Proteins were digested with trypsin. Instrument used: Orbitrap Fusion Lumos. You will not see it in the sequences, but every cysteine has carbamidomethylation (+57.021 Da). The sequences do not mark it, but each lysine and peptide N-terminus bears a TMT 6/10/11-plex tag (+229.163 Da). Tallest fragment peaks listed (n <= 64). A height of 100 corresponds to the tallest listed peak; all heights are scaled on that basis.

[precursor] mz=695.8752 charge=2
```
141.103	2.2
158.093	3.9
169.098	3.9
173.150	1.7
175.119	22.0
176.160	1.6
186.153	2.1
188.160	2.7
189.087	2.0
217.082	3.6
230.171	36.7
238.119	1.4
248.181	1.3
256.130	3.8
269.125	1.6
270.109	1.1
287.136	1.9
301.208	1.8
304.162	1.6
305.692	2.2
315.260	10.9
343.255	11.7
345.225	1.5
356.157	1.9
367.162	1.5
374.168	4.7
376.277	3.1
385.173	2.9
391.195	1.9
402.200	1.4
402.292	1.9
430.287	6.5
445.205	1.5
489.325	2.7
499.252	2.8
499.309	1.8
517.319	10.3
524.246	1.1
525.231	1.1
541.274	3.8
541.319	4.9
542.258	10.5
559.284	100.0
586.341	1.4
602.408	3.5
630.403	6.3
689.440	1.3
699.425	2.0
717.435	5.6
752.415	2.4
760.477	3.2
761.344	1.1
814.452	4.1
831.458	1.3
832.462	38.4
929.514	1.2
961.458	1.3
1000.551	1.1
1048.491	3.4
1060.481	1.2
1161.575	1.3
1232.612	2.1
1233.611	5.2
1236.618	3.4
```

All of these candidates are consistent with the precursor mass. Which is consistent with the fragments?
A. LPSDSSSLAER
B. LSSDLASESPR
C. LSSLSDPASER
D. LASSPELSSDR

(C)

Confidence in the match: 0.99
Peak annotations:
141.103	internal PA-CO
158.093	y1-NH3+
169.098	internal PA
175.119	y1+
189.087	internal SE-CO
217.082	internal SE
230.171	whole tag
238.119	internal PAS-H2O
256.130	internal PAS
287.136	y2-NH3+
304.162	y2+
315.260	a1+
343.255	b1+
374.168	y3-NH3+
385.173	internal PASE
391.195	y3+
402.292	a2+
430.287	b2+
445.205	y4-NH3+
489.325	a3+
499.309	b3-H2O+
517.319	b3+
541.274	y5-H2O+
542.258	y5-NH3+
559.284	y5+
602.408	a4+
630.403	b4+
689.440	a5+
699.425	b5-H2O+
717.435	b5+
761.344	y7+
814.452	b6-H2O+
832.462	b6+
929.514	b7+
961.458	y9+
1000.551	b8+
1048.491	y10+